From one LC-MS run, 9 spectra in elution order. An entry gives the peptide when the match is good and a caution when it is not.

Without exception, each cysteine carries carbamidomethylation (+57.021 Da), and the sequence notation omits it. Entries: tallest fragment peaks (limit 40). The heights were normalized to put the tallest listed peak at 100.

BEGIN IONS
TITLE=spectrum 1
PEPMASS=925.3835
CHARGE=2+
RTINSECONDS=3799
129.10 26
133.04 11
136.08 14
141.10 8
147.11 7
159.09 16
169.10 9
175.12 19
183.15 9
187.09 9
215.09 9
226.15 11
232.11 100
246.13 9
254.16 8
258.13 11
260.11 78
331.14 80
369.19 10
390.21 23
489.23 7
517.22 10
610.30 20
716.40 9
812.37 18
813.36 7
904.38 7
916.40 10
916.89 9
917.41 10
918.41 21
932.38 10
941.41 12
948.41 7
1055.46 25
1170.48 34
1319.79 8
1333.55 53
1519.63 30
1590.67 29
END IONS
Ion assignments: 133.04 -> a1, 136.08 -> imm. Y, 159.09 -> imm. W, 175.12 -> y1, 232.11 -> a2, 258.13 -> AW internal, 260.11 -> b2, 331.14 -> b3, 390.21 -> y3, 489.23 -> a4, 517.22 -> b4, 610.30 -> y5, 812.37 -> y6, 941.41 -> y7, 1055.46 -> y8, 1170.48 -> y9, 1333.55 -> y10, 1519.63 -> y11, 1590.67 -> y12
Sequence: CVAWYDNEW[Oxidation]GYSQR, very likely, 90%

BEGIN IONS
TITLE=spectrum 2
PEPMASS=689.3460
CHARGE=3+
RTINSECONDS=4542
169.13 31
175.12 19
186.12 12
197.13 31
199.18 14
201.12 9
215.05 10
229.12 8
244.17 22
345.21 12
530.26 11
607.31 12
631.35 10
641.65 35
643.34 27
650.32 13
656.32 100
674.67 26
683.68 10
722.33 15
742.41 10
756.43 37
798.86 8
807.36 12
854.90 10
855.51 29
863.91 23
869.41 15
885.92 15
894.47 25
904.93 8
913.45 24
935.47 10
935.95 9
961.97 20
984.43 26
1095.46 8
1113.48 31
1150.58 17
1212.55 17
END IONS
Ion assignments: 169.13 -> a2, 175.12 -> y1, 197.13 -> b2, 631.35 -> y6, 656.32 -> y18^3, 683.68 -> precursor-17^3, 885.92 -> y16^2
Sequence: VPVLETPQGSIFESNAIAR + a calcium ion in place of two protons (+37.947 Da) (site open), toss-up, 40% / something unlisted, toss-up, 60%

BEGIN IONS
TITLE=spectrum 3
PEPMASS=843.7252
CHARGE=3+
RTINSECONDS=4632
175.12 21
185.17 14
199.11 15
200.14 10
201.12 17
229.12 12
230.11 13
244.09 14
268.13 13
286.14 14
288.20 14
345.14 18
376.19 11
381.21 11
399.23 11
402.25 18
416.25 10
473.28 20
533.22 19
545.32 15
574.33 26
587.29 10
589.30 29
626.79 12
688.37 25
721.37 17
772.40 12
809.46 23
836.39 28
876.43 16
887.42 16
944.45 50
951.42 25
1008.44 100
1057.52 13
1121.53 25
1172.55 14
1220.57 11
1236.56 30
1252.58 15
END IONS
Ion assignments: 175.12 -> y1, 199.11 -> PT internal, 201.12 -> SL internal, 229.12 -> DL internal, 230.11 -> TQ internal, 244.09 -> QD internal, 268.13 -> PTS-18 internal, 286.14 -> PTS internal, 288.20 -> y2, 345.14 -> TQD internal, 399.23 -> PTSL internal, 402.25 -> y3, 473.28 -> y4, 574.33 -> y5, 587.29 -> b6, 589.30 -> PTSLW[Trp->Kynurenin] internal, 688.37 -> PTSLW[Trp->Kynurenin]V internal, 721.37 -> y6, 772.40 -> y7-64, 836.39 -> y7, 876.43 -> b8, 887.42 -> y8-64, 944.45 -> y9-64, 951.42 -> y8, 1008.44 -> y9, 1057.52 -> y10-64, 1121.53 -> y10, 1172.55 -> y11-64, 1236.56 -> y11
Sequence: GMPTSLW[Trp->Kynurenin]VSTTQDLGDDM[Oxidation]TANLR, very likely, 85% / something unlisted, long shot, 15%

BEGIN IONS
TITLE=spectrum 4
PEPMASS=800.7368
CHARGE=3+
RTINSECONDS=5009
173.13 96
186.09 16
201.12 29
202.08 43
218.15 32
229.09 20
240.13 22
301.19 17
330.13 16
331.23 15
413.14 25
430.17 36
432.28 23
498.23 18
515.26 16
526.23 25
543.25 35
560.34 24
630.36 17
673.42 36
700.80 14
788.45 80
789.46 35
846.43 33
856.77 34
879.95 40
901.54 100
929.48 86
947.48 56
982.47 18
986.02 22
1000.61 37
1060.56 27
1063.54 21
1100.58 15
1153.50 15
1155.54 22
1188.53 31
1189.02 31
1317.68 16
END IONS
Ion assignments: 186.09 -> GQ internal, 201.12 -> y2-17, 202.08 -> b2, 218.15 -> y2, 229.09 -> NN internal, 331.23 -> y3, 413.14 -> b4-17, 430.17 -> b4, 432.28 -> y4, 515.26 -> a5, 526.23 -> b5-17, 543.25 -> b5, 560.34 -> y5, 673.42 -> y6, 788.45 -> y7, 879.95 -> y16^2, 901.54 -> y8, 929.48 -> y17^2, 986.02 -> y18^2, 1000.61 -> y9
Sequence: SNNNIVTSSFEGQVIDIQTLAK with a sodium ion in place of a proton (+21.982 Da) (unlocalised), very likely, 90%

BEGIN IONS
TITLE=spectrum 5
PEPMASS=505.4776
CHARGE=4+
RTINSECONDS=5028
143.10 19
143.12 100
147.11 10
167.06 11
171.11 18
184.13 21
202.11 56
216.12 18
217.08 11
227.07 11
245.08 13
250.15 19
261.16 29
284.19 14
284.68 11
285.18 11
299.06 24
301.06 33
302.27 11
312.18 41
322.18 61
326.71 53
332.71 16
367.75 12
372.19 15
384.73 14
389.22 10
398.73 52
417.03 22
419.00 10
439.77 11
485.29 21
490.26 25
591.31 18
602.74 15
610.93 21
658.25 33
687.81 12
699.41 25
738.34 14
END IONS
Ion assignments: 143.12 -> a2, 147.11 -> y1, 171.11 -> b2, 261.16 -> y3, 372.19 -> y4-17, 389.22 -> y4, 490.26 -> y5, 591.31 -> y6, 687.81 -> y12^2, 738.34 -> y13^2
Sequence: GIEDETDEIFQLTTQGGK with a calcium ion in place of two protons (+37.947 Da) (unlocalised), toss-up, 40% / something unlisted, toss-up, 60%

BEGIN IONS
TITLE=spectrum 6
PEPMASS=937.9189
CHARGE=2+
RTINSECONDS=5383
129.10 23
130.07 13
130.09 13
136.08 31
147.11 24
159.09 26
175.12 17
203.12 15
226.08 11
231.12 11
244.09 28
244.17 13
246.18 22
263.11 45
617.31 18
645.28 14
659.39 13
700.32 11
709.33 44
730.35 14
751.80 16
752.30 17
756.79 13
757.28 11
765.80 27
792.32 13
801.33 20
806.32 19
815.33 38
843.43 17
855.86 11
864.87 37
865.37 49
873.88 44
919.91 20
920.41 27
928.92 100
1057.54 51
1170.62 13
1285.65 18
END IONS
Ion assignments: 129.10 -> y1-18, 130.09 -> y1-17, 136.08 -> imm. Y, 147.11 -> y1, 159.09 -> imm. W, 226.08 -> b2-18, 244.09 -> b2, 246.18 -> y2, 659.39 -> y6, 700.32 -> y11-18^2, 709.33 -> y11^2, 928.92 -> precursor-18^2
Sequence: ENVDWEYLEGAWVVK, carrying a calcium ion in place of two protons (+37.947 Da) at an undetermined site, toss-up, 40% / something unlisted, toss-up, 60%

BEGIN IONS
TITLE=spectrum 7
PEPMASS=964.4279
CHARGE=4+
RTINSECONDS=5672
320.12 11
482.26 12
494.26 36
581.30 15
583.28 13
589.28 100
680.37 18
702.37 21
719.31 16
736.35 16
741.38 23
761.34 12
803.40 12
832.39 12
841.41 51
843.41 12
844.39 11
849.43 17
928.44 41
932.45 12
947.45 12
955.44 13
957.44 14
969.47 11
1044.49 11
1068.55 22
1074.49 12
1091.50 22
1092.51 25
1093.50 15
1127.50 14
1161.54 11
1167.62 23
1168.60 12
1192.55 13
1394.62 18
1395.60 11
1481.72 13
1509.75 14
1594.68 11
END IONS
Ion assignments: 494.26 -> y4, 581.30 -> y5, 719.31 -> b6-17, 736.35 -> b6, 832.39 -> b7-17, 841.41 -> y7, 849.43 -> b7, 928.44 -> y8, 1074.49 -> b10-18, 1091.50 -> y9, 1092.51 -> b10, 1192.55 -> y10, 1394.62 -> y12, 1594.68 -> y14
Sequence: QNW[Trp->Kynurenin]FGVIGADPELGGGM[Oxidation]SNYFAESDTYSPYSPYSK, long shot, 35% / something unlisted, likely, 65%

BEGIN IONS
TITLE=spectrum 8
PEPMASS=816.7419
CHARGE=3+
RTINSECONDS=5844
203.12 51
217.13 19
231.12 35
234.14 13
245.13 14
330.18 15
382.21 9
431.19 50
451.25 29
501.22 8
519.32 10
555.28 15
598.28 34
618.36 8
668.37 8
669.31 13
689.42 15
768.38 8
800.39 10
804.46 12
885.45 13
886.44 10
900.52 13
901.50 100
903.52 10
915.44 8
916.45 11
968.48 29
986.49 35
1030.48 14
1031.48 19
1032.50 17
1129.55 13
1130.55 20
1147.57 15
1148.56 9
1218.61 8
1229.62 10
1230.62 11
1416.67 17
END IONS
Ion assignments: 217.13 -> PF-28 internal, 234.14 -> y2, 245.13 -> PF internal, 382.21 -> b4, 431.19 -> PFAD internal, 451.25 -> y9^2, 519.32 -> y5, 555.28 -> PN[Deamidated]GLTA internal, 689.42 -> y7, 804.46 -> y8, 885.45 -> b8, 901.50 -> y9, 968.48 -> b9-18, 986.49 -> b9, 1129.55 -> y11-18, 1130.55 -> y11-17, 1147.57 -> y11, 1218.61 -> y12, 1230.62 -> b11, 1416.67 -> b13
Sequence: LPGNLNFETPFADMPN[Deamidated]GLTAISK, near certain, 98%

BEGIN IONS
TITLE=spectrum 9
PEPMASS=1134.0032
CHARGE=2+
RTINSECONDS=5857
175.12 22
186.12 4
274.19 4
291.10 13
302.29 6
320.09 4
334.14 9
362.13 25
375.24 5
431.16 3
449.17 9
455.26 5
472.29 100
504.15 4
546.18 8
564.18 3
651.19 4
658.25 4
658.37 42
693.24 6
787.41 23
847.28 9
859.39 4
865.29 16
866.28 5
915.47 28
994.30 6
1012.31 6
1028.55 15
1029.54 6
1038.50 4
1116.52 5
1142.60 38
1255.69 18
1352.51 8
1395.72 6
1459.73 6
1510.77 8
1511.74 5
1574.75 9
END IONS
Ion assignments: 175.12 -> y1, 274.19 -> y2, 291.10 -> b2, 320.09 -> DGM[Oxidation] internal, 334.14 -> a3, 362.13 -> b3, 375.24 -> y3, 431.16 -> b4-18, 449.17 -> b4, 455.26 -> y4-17, 472.29 -> y4, 546.18 -> b5-18, 658.37 -> y5, 693.24 -> b6, 787.41 -> y6, 847.28 -> b8-18, 865.29 -> b8, 915.47 -> y7, 994.30 -> b9-18, 1012.31 -> b9, 1028.55 -> y8, 1142.60 -> y9, 1255.69 -> y10, 1352.51 -> b12, 1459.73 -> y12, 1510.77 -> y13-64, 1574.75 -> y13
Sequence: [Formyl]-FDASDEDGM[Oxidation]INLQEWPTVR, very likely, 85% / something unlisted, long shot, 15%

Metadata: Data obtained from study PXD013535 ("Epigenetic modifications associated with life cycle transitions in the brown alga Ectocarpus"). Sample source (organism): Ectocarpus siliculosus. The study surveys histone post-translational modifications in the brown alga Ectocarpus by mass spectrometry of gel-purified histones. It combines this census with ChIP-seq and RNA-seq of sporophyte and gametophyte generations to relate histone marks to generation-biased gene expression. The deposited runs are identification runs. Sample details: strain: Ec32; material: histones from isolated nuclei; extract: acid-extracted histones, SDS-PAGE gel band, protease digest. Peptides were produced with trypsin as the protease. The spectra come from Q Exactive HF-X, and fragmentation was by HCD.